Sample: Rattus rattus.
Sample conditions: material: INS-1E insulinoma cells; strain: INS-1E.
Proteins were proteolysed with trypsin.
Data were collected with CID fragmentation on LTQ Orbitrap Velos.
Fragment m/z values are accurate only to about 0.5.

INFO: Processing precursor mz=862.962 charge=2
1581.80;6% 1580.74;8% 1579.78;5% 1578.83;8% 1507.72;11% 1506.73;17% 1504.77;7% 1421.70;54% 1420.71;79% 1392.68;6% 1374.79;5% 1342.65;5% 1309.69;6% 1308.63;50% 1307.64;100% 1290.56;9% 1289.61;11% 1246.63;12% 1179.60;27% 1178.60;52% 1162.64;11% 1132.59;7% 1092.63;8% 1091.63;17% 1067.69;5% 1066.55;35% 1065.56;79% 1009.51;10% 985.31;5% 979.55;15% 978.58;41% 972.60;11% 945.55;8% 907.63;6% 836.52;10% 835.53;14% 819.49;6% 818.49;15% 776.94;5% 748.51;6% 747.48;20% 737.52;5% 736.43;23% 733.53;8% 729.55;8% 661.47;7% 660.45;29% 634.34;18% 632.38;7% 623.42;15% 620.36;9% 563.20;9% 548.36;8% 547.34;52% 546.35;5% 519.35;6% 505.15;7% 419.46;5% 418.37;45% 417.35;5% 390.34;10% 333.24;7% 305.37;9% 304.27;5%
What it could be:
1) (itraq8)-IEISC(cam)ALATEASR | 0.99
Modified residues: an iTRAQ 8-plex tag on the N-terminus and carbamidomethylation on C5
Formula: C65[13C]7H125N20[15N]O25S
Monoisotopic mass: 1723.9081 Da
Intensity explained: 63%
Source protein: Pleckstrin homology domain containing A6 (Plekha6, A0A8I6AI30)
Protein positions: 1115-1127
Interpreted peaks:
333.24 → y3
563.20 → y5
634.34 → y6
818.49 → y8
1065.56 → y10
1178.60 → y11
1307.64 → y12
418.37 → b1
547.34 → b2
660.45 → b3
907.63 → b5
1091.63 → b7
1162.64 → b8
1392.68 → b10
546.35 → y5-NH3
1289.61 → y12-H2O
1374.79 → b10-H2O
390.34 → a1
519.35 → a2
632.38 → a3
747.48 → b4 or y7
978.58 → y9 or b6
419.46 → b1 13C
548.36 → b2 13C
661.47 → b3 13C
819.49 → y8 13C
1066.55 → y10 13C
1092.63 → b7 13C
1179.60 → y11 13C
1290.56 → y12-H2O 13C
1308.63 → y12 13C